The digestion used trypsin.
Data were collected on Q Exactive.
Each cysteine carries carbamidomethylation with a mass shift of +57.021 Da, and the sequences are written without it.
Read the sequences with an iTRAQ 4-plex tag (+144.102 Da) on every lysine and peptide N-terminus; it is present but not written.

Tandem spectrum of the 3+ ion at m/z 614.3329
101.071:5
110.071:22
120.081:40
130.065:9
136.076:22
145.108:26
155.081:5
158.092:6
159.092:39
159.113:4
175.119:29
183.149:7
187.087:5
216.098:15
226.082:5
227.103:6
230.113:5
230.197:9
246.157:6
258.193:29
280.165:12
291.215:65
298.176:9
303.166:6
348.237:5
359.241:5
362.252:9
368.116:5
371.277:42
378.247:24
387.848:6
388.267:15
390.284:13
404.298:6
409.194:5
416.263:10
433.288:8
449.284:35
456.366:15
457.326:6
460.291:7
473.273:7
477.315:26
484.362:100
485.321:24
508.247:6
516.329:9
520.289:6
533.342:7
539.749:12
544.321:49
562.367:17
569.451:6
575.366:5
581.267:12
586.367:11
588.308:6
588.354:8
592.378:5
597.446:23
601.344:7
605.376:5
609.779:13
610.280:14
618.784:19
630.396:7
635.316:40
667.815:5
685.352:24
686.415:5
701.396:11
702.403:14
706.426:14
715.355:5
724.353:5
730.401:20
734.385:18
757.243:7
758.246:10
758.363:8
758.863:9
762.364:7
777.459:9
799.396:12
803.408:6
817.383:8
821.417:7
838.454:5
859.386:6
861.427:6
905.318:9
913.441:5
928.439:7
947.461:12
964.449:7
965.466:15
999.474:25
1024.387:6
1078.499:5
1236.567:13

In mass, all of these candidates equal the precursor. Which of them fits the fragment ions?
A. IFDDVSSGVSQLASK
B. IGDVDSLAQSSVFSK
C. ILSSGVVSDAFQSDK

A
Matched ions (b and y): 11 for A, 3 for B and 3 for C.

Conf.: 99%
Annotation:
101.071,Imm-Q
120.081,Imm-F
145.108,whole tag
230.197,a(1)
258.193,b(1)
291.215,y(1)
378.247,y(2)
449.284,y(3)
520.289,b(3)
562.367,y(4)
635.316,b(4)
734.385,b(5)
777.459,y(6)
803.408,b(6)-H2O
821.417,b(6)
947.461,b(8)-H2O
965.466,b(8)